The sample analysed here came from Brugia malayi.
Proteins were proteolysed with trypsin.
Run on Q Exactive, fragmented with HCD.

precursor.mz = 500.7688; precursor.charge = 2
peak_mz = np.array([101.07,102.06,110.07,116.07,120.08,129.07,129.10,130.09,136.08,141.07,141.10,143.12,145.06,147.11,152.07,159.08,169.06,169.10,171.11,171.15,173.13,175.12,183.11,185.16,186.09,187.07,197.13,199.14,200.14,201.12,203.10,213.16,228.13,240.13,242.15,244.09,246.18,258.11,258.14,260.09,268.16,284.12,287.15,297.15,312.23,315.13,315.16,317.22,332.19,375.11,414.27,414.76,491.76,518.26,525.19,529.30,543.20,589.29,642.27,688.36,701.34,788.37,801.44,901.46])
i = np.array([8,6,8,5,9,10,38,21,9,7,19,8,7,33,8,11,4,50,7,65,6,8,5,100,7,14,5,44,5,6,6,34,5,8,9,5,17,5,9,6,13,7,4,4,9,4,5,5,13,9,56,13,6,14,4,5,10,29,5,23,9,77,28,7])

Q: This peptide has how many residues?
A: Peptide length = 10 residues.

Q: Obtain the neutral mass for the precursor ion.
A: Neutral mass = 2 × (m/z − 1.00728) = 999.523 Da.

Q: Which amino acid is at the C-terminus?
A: K, lysine.

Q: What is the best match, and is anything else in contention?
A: VLSGDDPAVK - 0.99

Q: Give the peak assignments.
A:
| m/z | ion |
|---|---|
| 185.16 | a2 |
| 788.37 | y8 |
| 414.27 | y4 |
| 129.10 | y1-H2O |
| 213.16 | b2 |
| 147.11 | y1 |
| 130.09 | y1-NH3 |
| 246.18 | y2 |
| 268.16 | int PAV |
| 258.14 | int LSG |
| 701.34 | y7 |
| 375.11 | int SGDD |
| 240.13 | int LSG-H2O |
| 284.12 | int DPA |
| 901.46 | y9 |
| 260.09 | int SGD |
| 491.76 | precursor-H2O(2+) |
| 529.30 | y5 |
| 317.22 | y3 |

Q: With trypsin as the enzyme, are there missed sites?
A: Zero missed sites.